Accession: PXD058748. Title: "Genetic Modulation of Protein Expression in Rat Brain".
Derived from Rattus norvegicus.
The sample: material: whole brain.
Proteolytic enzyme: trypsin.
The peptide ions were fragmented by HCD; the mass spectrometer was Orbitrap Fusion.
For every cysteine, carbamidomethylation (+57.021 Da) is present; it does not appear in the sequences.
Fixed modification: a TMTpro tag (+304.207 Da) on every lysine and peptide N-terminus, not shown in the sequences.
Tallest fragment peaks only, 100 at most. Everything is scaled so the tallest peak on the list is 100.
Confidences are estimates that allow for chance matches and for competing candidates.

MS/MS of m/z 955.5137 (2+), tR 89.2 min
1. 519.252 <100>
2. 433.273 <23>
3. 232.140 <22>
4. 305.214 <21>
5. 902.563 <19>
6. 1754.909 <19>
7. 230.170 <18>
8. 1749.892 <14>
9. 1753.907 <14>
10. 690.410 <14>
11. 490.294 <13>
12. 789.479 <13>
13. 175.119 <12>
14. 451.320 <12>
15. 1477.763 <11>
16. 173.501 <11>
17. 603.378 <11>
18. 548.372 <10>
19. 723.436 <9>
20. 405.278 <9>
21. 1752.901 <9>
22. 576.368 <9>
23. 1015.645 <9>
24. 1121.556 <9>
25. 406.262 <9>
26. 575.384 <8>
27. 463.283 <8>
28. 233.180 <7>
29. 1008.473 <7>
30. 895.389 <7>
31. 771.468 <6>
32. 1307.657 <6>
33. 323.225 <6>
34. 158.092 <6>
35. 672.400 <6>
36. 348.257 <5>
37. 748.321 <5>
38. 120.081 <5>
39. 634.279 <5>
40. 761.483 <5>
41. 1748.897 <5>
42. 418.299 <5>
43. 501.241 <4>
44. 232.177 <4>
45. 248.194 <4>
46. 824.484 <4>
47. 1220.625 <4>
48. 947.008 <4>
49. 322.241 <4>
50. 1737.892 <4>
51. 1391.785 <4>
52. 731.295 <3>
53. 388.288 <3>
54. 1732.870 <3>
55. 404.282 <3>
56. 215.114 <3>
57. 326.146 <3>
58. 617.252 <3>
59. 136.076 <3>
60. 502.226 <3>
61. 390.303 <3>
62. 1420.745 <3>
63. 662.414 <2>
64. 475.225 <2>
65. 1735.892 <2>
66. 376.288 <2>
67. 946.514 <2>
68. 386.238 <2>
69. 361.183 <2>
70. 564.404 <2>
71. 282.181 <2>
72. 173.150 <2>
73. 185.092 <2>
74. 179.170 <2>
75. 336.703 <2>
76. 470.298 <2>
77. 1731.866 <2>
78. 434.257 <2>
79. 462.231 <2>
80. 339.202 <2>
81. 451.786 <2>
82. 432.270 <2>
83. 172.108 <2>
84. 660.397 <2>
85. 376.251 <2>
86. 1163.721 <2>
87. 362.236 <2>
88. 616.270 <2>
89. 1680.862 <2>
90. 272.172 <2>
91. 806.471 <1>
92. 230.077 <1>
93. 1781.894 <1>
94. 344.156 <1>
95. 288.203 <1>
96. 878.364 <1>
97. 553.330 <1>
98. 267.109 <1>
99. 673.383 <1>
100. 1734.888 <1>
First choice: QGLSVLLFNDGTEGR
ID confidence: 0.99
Modifications: only the fixed ones; Elemental formula: C77[13C]7H137N21[15N]2O27; Explained intensity: 61%; Bonds covered: 14 of 14; Taxon: Rattus norvegicus; Precursor neutral mass: 1909.013 Da; Residues whose order the peaks leave open: none
Annotated peaks: 120.081 = Imm-F, 158.092 = y1-NH3+, 175.119 = y1+, 215.114 = y2-NH3+, 230.077 = internal-ND, 232.140 = y2+, 305.214 = tag ion, 344.156 = y3-NH3+, 361.183 = y3+, 405.278 = a1+, 433.273 = b1+, 462.231 = y4+, 490.294 = b2+, 501.241 = y5-H2O+, 502.226 = y5-NH3+, 519.252 = y5+, 575.384 = a3+, 603.378 = b3+, 616.270 = y6-H2O+, 617.252 = y6-NH3+, 634.279 = y6+, 662.414 = a4+, 672.400 = b4-H2O+, 673.383 = b4-NH3+, 690.410 = b4+, 731.295 = y7-NH3+, 748.321 = y7+, 761.483 = a5+, 771.468 = b5-H2O+, 789.479 = b5+, 878.364 = y8-NH3+, 895.389 = y8+, 902.563 = b6+, 946.514 = precursor-H2O++, 947.008 = precursor-NH3++, 1008.473 = y9+, 1015.645 = b7+, 1121.556 = y10+, 1220.625 = y11+, 1307.657 = y12+, 1391.785 = b10+, 1420.745 = y13+, 1477.763 = y14+